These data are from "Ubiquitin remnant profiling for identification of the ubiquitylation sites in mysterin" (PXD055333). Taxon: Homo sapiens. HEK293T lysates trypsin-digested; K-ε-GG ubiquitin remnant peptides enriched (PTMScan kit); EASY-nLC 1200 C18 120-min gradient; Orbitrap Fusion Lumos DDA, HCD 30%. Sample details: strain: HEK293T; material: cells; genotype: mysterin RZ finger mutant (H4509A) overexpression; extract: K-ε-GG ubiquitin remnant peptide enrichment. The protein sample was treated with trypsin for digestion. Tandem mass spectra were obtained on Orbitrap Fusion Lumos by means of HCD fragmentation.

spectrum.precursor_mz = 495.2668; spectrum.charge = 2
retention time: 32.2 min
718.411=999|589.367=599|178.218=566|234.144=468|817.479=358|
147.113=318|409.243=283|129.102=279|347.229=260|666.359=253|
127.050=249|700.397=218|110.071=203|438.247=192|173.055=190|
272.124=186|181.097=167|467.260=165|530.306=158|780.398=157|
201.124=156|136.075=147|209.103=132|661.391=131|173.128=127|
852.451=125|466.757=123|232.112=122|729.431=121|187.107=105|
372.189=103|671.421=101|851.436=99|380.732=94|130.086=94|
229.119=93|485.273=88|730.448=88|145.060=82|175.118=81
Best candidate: GDVEK[+114.0429]LSK 99%
Calculated monoisotopic mass: 988.5189 Da | Backbone bonds with an ion: 7 of 7 | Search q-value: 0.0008 | From protein: Actin-related protein 2 (ACTR2, P61160) | Species: Homo sapiens | Order not fixed by the main ion series: none
Interpreted peaks: 147.11 (y(1)+) | 234.14 (y(2)+) | 347.23 (y(3)+) | 589.37 (y(4)+) | 718.41 (y(5)+) | 817.48 (y(6)+) | 409.24 (y(6)++) | 466.76 (y(7)++) | 173.06 (b(2)+) | 272.12 (b(3)+) | 129.10 (y(1)-H2O+) | 130.09 (y(1)-NH3+) | 700.40 (y(5)-H2O+) | 145.06 (a(2)+) | 173.13 (int. LS-CO) | 201.12 (int. LS) | 229.12 (int. VE) | 372.19 (int. EK[+114.0429]) | 467.26 (int. EK[+114.0429]L-H2O) | 485.27 (int. EK[+114.0429]L)